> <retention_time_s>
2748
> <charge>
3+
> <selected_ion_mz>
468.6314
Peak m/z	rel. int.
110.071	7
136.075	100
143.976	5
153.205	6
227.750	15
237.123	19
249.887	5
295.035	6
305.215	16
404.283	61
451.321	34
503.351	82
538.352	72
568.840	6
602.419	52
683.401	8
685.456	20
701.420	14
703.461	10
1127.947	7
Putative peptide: (+304.21)-VVVTYSK(+304.21) [very strong, 99%]
Modified residues: a TMTpro tag on the N-terminus and a TMTpro tag on K7
Precursor error: +3.0 ppm
Matched intensity: 86%
Bond coverage: 6 of 6
Assignments: y1 (451.321); y2 (538.352); y3 (701.420); b1 (404.283); b2 (503.351); b3 (602.419); b4 (703.461); y3-H2O (683.401); b4-H2O (685.456); imm. Y (136.075); cleaved tag (305.215)

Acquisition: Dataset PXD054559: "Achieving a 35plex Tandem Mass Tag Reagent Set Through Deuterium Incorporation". Sample origin: Homo sapiens. Sample details: material: cells. Protease: trypsin. These are HCD spectra.